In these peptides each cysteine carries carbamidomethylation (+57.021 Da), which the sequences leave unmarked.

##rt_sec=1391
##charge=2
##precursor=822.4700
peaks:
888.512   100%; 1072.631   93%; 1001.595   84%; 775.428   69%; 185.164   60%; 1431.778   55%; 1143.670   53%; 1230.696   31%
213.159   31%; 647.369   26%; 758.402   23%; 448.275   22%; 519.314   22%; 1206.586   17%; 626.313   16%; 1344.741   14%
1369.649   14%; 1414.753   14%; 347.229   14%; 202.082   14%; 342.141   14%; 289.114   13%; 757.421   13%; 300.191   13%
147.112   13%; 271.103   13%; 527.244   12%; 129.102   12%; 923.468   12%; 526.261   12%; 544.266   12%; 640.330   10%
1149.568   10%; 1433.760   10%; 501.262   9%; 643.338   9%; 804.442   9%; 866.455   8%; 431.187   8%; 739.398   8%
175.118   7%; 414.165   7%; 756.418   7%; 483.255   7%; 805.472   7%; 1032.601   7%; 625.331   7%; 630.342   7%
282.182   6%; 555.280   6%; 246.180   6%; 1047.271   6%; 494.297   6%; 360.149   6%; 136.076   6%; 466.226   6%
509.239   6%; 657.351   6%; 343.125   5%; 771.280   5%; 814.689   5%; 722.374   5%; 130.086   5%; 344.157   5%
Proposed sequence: LVSNSAALIQQATTVK
Estimated probability: 99%
Mods: none
Intensity explained: 80%
Residues whose order the peaks leave open: L1-V2
Ions assigned: y1 (147.11) | y2 (246.18) | y3 (347.23) | y4 (448.28) | y5 (519.31) | y6 (647.37) | y7 (775.43) | y8 (888.51) | y9 (1001.60) | y10 (1072.63) | y11 (1143.67) | y12 (1230.70) | y13 (1344.74) | y14 (1431.78) | b2 (213.16) | b3 (300.19) | b5 (501.26) | b7 (643.34) | b8 (756.42) | y1-H2O (129.10) | y1-NH3 (130.09) | y6-NH3 (630.34) | y7-H2O (757.42) | y7-NH3 (758.40) | y14-NH3 (1414.75) | b3-H2O (282.18) | b5-H2O (483.26) | b6-NH3 (555.28) | b7-H2O (625.33) | b7-NH3 (626.31) | b8-NH3 (739.40) | a2 (185.16) | int(SN) (202.08) | int(SNS-H2O) (271.10) | int(SNS) (289.11) | int(NSAA) (344.16) | int(SNSA) (360.15)

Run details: The sample was taken from Homo sapiens. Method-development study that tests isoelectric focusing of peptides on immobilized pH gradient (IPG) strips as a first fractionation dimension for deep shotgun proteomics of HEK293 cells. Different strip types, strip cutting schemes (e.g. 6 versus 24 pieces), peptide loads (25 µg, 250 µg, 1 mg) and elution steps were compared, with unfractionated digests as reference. Recorded for this sample: run type: fraction series; strain: HEK293; material: cells; fraction: 22. Peptides were fragmented with HCD.